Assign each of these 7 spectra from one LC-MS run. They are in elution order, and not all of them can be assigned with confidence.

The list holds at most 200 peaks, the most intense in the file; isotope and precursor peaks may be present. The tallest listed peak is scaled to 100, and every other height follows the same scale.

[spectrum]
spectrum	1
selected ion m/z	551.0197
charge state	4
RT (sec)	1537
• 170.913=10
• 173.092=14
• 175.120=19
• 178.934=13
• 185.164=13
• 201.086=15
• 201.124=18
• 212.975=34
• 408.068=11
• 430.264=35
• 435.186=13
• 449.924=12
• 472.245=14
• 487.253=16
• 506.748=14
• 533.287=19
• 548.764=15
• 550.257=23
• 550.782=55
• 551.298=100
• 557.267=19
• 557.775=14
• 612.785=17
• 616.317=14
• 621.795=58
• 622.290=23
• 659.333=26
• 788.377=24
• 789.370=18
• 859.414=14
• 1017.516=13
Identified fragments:
m/z 430.264: y(4)
m/z 659.333: y(6)
m/z 788.377: y(7)
m/z 859.414: y(8)
m/z 506.748: b(9)²⁺
m/z 557.267: b(10)²⁺
m/z 621.795: b(11)²⁺
m/z 548.764: b(10)-NH3²⁺
m/z 612.785: b(11)-H2O²⁺
m/z 173.092: internal AE-CO
m/z 201.086: internal AE
Interpretation: KAVSM[+15.9949]HEVNTEVAENDPVSK as its M+1 isotope
Match probability: 0.85
Other contenders: none in contention
Chemical formula: C91H150N26O35S

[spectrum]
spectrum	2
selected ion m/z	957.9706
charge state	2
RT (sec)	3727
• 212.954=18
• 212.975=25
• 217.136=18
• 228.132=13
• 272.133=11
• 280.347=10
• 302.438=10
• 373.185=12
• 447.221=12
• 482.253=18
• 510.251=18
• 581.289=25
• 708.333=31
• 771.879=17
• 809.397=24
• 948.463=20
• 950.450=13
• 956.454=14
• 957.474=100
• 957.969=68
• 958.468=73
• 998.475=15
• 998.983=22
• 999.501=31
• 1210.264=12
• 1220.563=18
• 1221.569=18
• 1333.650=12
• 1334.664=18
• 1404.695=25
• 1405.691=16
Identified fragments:
m/z 447.221: y(4)
m/z 708.333: y(6)
m/z 1220.563: y(10)
m/z 1333.650: y(11)
m/z 1404.695: y(12)
m/z 510.251: b(4)
m/z 581.289: b(5)
m/z 809.397: b(7)
m/z 217.136: a(2)
m/z 482.253: a(4)
m/z 948.463: p-H2O²⁺
m/z 957.474: p²⁺
m/z 957.969: p²⁺ 13C
m/z 958.468: p²⁺ 13C2
m/z 1221.569: y(10) 13C
m/z 1334.664: y(11) 13C
m/z 1405.691: y(12) 13C
Interpretation: MIQHALDFIHNFNEGK as its M+1 isotope
Match probability: 0.90
Other contenders: none in contention
Chemical formula: C86H128N24O24S

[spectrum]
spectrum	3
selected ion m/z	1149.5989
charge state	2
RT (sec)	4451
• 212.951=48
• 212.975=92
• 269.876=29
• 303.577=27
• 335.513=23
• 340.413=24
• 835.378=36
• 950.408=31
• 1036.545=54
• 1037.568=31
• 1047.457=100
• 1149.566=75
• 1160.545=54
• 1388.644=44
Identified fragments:
m/z 835.378: y(8)
m/z 950.408: y(9)
m/z 1047.457: y(10)
m/z 1160.545: y(11)
m/z 1388.644: y(13)
Interpretation: LVGQGATAVLLDLPN[+0.9840]SDGETQAK
Match probability: 0.60
Other contenders: none in contention

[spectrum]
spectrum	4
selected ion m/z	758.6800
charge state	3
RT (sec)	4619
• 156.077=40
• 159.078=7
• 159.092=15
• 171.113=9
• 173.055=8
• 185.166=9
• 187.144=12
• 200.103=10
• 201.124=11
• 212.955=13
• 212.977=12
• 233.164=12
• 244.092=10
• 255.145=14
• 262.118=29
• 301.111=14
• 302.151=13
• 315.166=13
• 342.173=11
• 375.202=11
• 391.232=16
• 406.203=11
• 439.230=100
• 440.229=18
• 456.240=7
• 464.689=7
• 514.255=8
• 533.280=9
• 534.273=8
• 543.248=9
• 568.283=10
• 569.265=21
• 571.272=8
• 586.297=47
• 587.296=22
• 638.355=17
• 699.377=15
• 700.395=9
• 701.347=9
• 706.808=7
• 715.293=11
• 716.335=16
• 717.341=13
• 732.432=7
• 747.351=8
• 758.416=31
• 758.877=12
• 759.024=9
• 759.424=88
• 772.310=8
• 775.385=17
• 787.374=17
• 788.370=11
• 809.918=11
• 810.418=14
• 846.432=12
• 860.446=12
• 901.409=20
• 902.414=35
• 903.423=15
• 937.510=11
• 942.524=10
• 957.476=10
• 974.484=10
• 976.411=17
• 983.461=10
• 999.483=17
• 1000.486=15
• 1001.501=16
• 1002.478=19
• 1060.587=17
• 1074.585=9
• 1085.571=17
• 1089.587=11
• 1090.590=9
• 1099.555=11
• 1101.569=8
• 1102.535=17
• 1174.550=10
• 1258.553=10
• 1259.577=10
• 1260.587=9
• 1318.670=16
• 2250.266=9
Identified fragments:
m/z 156.077: y(1)
m/z 255.145: y(2)
m/z 342.173: y(3)
m/z 439.230: y(4)
m/z 586.297: y(5)
m/z 699.377: y(6)
m/z 999.483: y(9)
m/z 262.118: b(3)
m/z 375.202: b(4)
m/z 976.411: b(10)
m/z 568.283: y(5)-H2O
m/z 810.418: y(7)-NH3
m/z 543.248: b(6)-H2O
m/z 301.111: internal DQG
m/z 440.229: y(4) 13C
m/z 587.296: y(5) 13C
m/z 1000.486: y(9) 13C
Interpretation: GGFLGEDQGDVAEDGQLFPSVH
Match probability: 0.90
Other contenders: none in contention
Chemical formula: C99H144N26O36 | Peptide ends: one end was not made by the enzyme

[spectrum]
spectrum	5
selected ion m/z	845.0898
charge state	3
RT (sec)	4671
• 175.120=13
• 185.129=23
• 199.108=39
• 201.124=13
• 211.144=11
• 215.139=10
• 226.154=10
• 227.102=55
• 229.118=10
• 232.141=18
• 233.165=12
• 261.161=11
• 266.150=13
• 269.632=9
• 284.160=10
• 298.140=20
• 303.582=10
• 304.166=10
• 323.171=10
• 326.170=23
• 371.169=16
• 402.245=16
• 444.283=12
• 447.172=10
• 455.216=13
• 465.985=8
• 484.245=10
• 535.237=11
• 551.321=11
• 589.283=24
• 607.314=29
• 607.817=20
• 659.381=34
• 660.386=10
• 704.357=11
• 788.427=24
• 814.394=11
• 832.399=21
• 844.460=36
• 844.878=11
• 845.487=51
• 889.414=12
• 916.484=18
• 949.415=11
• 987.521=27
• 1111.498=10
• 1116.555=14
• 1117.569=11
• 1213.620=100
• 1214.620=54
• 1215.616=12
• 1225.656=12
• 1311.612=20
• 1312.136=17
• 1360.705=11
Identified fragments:
m/z 175.120: y(1)
m/z 232.141: y(2)
m/z 402.245: y(4)
m/z 659.381: y(7)
m/z 788.427: y(8)
m/z 916.484: y(9)
m/z 987.521: y(10)
m/z 1116.555: y(11)
m/z 1213.620: y(12)
m/z 607.314: y(12)²⁺
m/z 1360.705: y(13)
m/z 535.237: b(5)
m/z 832.399: b(8)
m/z 889.414: b(9)
m/z 447.172: b(4)-NH3
m/z 814.394: b(8)-H2O
m/z 199.108: internal PE-CO
m/z 201.124: internal SI
m/z 227.102: internal PE
m/z 266.150: internal PVS-H2O
m/z 284.160: internal PVS
m/z 298.140: internal PEA
m/z 551.321: internal PSIGPV
m/z 607.817: y(12)²⁺ 13C
m/z 660.386: y(7) 13C
m/z 1214.620: y(12) 13C
m/z 1215.616: y(12) 13C2
Interpretation: QFGMAPSIGPVSFPEAQEGVTGIGR as its M+1 isotope
Match probability: 0.99
Other contenders: none in contention
Chemical formula: C112H174N30O35S

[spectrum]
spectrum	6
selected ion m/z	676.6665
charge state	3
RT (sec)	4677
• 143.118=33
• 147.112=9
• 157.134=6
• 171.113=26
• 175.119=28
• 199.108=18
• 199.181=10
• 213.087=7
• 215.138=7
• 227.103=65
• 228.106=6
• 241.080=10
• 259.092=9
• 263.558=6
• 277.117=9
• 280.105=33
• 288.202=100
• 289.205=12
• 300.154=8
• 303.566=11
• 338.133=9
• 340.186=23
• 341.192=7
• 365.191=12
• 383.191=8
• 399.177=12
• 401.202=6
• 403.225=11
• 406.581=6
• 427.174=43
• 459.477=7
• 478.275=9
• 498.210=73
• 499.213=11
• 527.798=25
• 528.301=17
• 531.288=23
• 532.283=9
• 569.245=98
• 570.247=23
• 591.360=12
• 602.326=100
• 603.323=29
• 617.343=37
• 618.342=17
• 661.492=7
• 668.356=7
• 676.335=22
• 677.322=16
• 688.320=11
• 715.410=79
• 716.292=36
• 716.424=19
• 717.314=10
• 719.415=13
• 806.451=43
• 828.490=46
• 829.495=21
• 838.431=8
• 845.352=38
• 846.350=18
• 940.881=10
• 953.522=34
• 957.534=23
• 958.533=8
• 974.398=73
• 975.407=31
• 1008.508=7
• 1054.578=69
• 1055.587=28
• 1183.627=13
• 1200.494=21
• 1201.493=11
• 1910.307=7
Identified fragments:
m/z 175.119: y(1)
m/z 288.202: y(2)
m/z 403.225: y(3)
m/z 531.288: y(4)
m/z 602.326: y(5)
m/z 715.410: y(6)
m/z 828.490: y(7)
m/z 957.534: y(8)
m/z 1054.578: y(9)
m/z 527.798: y(9)²⁺
m/z 1183.627: y(10)
m/z 280.105: b(3)
m/z 427.174: b(4)
m/z 498.210: b(5)
m/z 569.245: b(6)
m/z 845.352: b(8)
m/z 974.398: b(9)
m/z 1200.494: b(11)
m/z 399.177: a(4)
m/z 199.108: internal EP-CO
m/z 227.103: internal EP
m/z 241.080: internal EE-H2O
m/z 259.092: internal EE
m/z 277.117: internal FE
m/z 340.186: internal PEL
m/z 228.106: internal EP 13C
m/z 289.205: y(2) 13C
m/z 341.192: internal PEL 13C
m/z 499.213: b(5) 13C
m/z 528.301: y(9)²⁺ 13C
m/z 570.247: b(6) 13C
m/z 829.495: y(7) 13C
m/z 846.350: b(8) 13C
m/z 958.533: y(8) 13C
m/z 975.407: b(9) 13C
m/z 1055.587: y(9) 13C
m/z 1201.493: b(11) 13C
Interpretation: [+27.9949]-GGHFAAFEEPELLAQDIR
Match probability: 0.85
Other contenders: none in contention
Chemical formula: C91H134N24O29

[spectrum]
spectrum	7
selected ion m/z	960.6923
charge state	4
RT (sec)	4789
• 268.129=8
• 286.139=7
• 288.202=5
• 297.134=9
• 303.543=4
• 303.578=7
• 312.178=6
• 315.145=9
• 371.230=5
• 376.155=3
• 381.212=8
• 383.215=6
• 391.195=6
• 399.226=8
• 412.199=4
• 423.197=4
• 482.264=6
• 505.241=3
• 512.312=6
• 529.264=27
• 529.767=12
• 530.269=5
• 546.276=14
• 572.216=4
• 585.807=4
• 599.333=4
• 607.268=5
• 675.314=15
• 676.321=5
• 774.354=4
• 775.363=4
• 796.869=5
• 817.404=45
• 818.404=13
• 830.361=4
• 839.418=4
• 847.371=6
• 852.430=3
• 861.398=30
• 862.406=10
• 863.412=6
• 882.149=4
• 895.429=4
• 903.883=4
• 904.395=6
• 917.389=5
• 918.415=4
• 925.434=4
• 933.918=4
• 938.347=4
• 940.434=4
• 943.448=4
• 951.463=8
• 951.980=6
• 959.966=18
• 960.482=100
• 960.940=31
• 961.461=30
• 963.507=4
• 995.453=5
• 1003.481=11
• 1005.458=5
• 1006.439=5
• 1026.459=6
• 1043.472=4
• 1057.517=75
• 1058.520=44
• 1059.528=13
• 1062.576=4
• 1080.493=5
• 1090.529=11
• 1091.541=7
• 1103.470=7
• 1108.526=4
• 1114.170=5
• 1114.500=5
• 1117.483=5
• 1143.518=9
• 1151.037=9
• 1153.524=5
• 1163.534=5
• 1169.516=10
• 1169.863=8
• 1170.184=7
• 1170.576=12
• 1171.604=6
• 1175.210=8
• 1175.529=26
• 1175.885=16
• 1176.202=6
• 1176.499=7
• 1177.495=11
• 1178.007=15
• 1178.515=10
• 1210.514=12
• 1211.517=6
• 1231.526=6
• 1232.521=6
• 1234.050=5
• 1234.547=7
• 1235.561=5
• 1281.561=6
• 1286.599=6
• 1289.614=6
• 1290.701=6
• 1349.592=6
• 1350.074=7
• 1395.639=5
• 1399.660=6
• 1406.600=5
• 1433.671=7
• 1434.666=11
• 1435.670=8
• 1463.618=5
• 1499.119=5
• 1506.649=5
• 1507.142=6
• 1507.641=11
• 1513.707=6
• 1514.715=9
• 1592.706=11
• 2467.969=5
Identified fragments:
m/z 312.178: y(2)
m/z 383.215: y(3)
m/z 546.276: y(4)
m/z 675.314: y(5)
m/z 861.398: y(6)
m/z 1057.517: y(8)
m/z 529.264: y(8)²⁺
m/z 585.807: y(9)²⁺
m/z 1399.660: y(11)
m/z 1513.707: y(13)
m/z 505.241: y(13)³⁺
m/z 1005.458: y(28)³⁺
m/z 1143.518: y(32)³⁺
m/z 1175.885: y(33)³⁺
m/z 315.145: b(3)
m/z 412.199: b(4)
m/z 940.434: b(18)²⁺
m/z 943.448: y(7)-NH3
m/z 1499.119: y(28)-NH3²⁺
m/z 297.134: b(3)-H2O
m/z 268.129: internal PST-H2O
m/z 286.139: internal PST
m/z 399.226: internal PSTL
m/z 529.767: y(8)²⁺ 13C
m/z 530.269: y(8)²⁺ 13C2
m/z 676.321: y(5) 13C
m/z 862.406: y(6) 13C
m/z 863.412: y(6) 13C2
m/z 1058.520: y(8) 13C
m/z 1059.528: y(8) 13C2
m/z 1514.715: y(13) 13C
Interpretation: GAWPSTLLSVQHVIDCGDAGSCEGGNDLPVWEYAHR
Match probability: 0.90
Other contenders: none in contention
Chemical formula: C167H247N47O54S2

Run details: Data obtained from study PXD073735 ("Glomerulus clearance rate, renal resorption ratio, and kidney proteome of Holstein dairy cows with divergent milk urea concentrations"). The analysed material came from Bos taurus. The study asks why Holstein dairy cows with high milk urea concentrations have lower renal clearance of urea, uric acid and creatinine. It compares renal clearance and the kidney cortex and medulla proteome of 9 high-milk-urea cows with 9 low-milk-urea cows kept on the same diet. Sample conditions: strain: German Holstein; material: kidney cortex and medulla; medium: total mixed ration, 15% crude protein. The digestion used trypsin. Spectra from Q Exactive HF.